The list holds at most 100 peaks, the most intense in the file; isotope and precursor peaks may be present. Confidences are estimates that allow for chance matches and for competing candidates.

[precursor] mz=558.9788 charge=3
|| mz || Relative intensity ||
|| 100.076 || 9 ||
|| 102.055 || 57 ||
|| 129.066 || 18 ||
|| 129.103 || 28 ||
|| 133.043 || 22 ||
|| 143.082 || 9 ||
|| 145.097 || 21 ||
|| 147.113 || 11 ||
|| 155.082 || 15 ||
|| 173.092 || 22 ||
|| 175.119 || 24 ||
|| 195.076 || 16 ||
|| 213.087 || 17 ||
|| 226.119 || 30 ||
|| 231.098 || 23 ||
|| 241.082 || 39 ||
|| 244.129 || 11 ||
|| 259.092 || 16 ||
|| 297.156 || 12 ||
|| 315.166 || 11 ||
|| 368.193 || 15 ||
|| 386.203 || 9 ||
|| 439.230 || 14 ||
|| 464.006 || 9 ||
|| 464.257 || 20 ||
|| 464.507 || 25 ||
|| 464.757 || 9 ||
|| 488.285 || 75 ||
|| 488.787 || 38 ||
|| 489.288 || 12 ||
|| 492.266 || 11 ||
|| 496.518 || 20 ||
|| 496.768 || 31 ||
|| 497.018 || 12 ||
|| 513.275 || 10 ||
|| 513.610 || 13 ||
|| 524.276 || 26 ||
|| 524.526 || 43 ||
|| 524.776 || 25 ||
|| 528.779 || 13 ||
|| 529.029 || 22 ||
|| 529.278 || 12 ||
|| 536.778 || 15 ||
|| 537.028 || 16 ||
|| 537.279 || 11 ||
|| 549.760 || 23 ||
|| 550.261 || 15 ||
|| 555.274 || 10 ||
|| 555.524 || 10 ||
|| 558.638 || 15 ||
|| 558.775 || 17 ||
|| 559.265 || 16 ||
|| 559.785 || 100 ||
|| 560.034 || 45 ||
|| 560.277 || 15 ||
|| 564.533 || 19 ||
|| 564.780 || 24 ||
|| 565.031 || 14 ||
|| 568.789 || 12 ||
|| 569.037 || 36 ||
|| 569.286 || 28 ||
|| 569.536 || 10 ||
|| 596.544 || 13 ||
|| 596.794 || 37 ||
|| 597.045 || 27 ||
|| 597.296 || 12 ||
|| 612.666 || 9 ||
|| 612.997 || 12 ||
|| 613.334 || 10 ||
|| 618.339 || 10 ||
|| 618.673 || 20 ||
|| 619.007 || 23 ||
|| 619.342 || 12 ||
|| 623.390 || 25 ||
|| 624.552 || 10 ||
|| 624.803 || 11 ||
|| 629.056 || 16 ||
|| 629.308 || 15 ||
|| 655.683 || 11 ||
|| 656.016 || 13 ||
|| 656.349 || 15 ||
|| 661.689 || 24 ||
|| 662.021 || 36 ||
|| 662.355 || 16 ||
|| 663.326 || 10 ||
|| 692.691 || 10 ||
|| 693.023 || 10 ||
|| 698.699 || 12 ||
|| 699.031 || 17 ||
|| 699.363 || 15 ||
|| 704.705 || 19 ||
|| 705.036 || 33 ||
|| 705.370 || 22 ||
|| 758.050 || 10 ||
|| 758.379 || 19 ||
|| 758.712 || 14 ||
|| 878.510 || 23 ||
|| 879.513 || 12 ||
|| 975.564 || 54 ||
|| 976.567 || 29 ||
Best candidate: ATAAAAATAPPSAPPPGKK (99%)
Chemical formula: C74H123N21O23 | Calculated mass: 1673.9101 Da | Mass error: +2.7 ppm | Share of listed intensity explained: 23% | Bond coverage: 8 of 18 | Measured neutral mass: 1673.915 Da | Peptide ends: one end was not made by the enzyme
Fragment ions: 488.285: y10++; 975.564: y10; 488.787: y10++ isotope; 226.119: b3-H2O; 976.567: y10 isotope; 129.103: y1-H2O; 623.390: y6; 878.510: y9; 173.092: b2; 145.097: a2; 368.193: b5-H2O; 155.082: b2-H2O; 439.230: b6-H2O; 489.288: y10++ 2nd isotope; 879.513: y9 isotope; 297.156: b4-H2O; 147.113: y1; 244.129: b3; 315.166: b4; 386.203: b5

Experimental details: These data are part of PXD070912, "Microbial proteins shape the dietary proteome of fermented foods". Experimental condition: material: tempeh; extract: SDS lysate, S-Trap tryptic peptides. The peptides result from digestion with trypsin. How were the spectra acquired? On Orbitrap Exploris 480, using HCD.